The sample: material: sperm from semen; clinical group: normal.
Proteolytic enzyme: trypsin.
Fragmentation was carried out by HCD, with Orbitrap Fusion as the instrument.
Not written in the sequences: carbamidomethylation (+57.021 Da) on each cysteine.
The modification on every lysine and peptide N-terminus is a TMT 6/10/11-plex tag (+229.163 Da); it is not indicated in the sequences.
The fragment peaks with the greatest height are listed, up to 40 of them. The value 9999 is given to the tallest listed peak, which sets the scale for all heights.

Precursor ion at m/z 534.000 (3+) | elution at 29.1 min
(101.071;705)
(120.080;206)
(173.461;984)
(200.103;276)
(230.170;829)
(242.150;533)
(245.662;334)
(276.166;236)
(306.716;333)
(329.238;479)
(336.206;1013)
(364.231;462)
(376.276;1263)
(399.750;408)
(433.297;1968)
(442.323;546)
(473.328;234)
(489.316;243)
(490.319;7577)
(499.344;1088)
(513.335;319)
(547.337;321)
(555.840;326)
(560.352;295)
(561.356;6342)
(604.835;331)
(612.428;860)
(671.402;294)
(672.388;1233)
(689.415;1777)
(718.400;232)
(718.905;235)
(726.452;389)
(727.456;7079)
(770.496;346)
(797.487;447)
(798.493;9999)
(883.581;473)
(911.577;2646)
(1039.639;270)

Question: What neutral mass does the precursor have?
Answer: 1598.978 Da, where the mass equals 3 times (m/z − 1.00728).

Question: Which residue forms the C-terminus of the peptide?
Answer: Lysine, i.e. K.

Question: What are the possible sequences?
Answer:
1) VLGLDALQAGGK - 0.99

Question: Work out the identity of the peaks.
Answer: 101.071 -> Q immonium, 200.103 -> internal-QA, 230.170 -> intact tag, 242.150 -> internal-LQ, 245.662 -> y3^2, 329.238 -> b1, 376.276 -> y1, 433.297 -> y2, 442.323 -> b2, 490.319 -> y3, 499.344 -> b3, 561.356 -> y4, 612.428 -> b4, 672.388 -> y5-17, 689.415 -> y5, 727.456 -> b5, 770.496 -> a6, 798.493 -> b6, 883.581 -> a7, 911.577 -> b7, 1039.639 -> b8

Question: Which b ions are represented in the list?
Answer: b1, b2, b3, b4, b5, b6, b7 and b8.